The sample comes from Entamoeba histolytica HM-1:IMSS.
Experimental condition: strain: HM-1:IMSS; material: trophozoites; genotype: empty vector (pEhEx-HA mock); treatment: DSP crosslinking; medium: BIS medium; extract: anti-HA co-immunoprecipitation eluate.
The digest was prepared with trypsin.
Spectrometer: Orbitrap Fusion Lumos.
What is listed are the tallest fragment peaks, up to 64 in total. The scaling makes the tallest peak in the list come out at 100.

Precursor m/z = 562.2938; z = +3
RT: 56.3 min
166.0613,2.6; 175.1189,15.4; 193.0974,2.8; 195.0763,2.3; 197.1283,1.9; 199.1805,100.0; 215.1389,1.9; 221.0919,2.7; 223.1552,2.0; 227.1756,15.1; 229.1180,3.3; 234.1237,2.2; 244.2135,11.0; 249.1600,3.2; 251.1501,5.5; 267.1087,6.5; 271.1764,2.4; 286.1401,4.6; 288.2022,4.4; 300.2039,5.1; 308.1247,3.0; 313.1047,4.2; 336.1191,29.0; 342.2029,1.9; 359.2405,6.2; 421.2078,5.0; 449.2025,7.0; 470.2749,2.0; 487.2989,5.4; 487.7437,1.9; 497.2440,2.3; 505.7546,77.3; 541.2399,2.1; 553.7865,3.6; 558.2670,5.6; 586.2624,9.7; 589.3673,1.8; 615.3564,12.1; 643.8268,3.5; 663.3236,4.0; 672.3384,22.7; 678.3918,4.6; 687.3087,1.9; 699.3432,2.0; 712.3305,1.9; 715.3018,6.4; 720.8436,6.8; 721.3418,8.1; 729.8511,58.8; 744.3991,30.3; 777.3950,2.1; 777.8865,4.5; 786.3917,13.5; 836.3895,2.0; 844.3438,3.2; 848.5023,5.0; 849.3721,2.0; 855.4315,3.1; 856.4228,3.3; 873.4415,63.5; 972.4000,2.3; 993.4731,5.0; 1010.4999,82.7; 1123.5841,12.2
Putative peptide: LIDGYIHEEQQALR
Reliability: 0.99
Lower-ranked matches: none
Mods: none
Formula: C74H117N21O24
Theoretical neutral mass: 1683.8580 Da
Precursor error: +0.9 ppm
Explained intensity: 87%
Bond coverage: 13 of 13
From protein: 26s proteasome subunit P45 family protein, putative (EHI_177320, C4LY36)
Ions assigned: 175.12 = y1, 288.20 = y2, 359.24 = y3, 487.30 = y4, 615.36 = y5, 744.40 = y6, 873.44 = y7, 1010.50 = y8, 505.75 = y8²⁺, 1123.58 = y9, 643.83 = y10²⁺, 672.34 = y11²⁺, 729.85 = y12²⁺, 786.39 = y13²⁺, 227.18 = b2, 342.20 = b3, 699.34 = b12²⁺, 271.18 = y2-NH3, 470.27 = y4-NH3, 855.43 = y7-H2O, 856.42 = y7-NH3, 993.47 = y8-NH3, 497.24 = y8-NH3²⁺, 553.79 = y9-NH3²⁺, 720.84 = y12-H2O²⁺, 721.34 = y12-NH3²⁺, 777.40 = y13-H2O²⁺, 777.89 = y13-NH3²⁺, 199.18 = a2, 193.10 = int. GY-CO, 221.09 = int. GY, 223.16 = int. IH-CO, 229.12 = int. ID, 251.15 = int. IH, 267.11 = int. HE, 286.14 = int. IDG, 336.12 = int. DGY, 449.20 = int. IDGY